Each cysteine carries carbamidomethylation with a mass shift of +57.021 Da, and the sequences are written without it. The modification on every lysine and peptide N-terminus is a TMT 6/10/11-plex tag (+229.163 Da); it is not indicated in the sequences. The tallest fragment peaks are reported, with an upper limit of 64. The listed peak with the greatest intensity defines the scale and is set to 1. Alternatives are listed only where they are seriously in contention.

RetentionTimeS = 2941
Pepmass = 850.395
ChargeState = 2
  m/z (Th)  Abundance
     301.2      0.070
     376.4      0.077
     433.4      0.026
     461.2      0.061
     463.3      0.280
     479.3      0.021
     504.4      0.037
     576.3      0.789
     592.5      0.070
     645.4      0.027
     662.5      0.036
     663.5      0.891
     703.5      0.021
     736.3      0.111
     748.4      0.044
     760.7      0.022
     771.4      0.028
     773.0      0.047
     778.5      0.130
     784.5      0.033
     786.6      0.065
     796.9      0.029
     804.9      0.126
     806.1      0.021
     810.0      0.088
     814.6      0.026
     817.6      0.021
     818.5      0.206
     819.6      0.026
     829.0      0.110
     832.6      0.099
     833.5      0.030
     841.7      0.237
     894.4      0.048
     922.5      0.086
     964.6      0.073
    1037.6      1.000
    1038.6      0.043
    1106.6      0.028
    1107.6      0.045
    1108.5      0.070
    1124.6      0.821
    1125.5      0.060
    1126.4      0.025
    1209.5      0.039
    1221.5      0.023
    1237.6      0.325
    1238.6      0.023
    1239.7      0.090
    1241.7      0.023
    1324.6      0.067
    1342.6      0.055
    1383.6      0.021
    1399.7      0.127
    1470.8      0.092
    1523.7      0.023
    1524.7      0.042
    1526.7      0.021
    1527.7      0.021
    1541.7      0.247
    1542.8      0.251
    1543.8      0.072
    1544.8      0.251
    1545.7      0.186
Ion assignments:
376.4  y1
463.3  y2
592.5  y3
663.5  y4
778.5  y5
964.6  y6
1124.6  y7
1239.7  y8
1399.7  y9
301.2  b1
461.2  b2
576.3  b3
736.3  b4
922.5  b5
1037.6  b6
1108.5  b7
1237.6  b8
1324.6  b9
1106.6  y7-H2O
1107.6  y7-NH3
433.4  a2
1209.5  a8
841.7  prec-H2O 2+
1038.6  b6 isotope
1125.5  y7 isotope
1238.6  b8 isotope
Proposed peptides:
1. ACDCWDAESK - very high, 99%
Calculated mass: 1698.7747 Da | Explained intensity: 69% | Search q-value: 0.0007 | Protein: Glycine--tRNA ligase (GARS1, P41250) | Position in protein: 441-450

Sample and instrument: Species of origin: Homo sapiens. The sample: run type: fraction series; strain: Jurkat; material: cells; health: T-cell acute lymphoblastic leukemia cell line; time: 4 hours; tmt channels: vehicle (DMSO) x3, ALV1 1 µM, ALV2 1 µM; fraction: 18. Digestion was done with trypsin. The mass spectrometer used was Orbitrap Fusion Lumos, with CID as the fragmentation method. Fragments were measured at unit resolution, so match them within 0.5 m/z.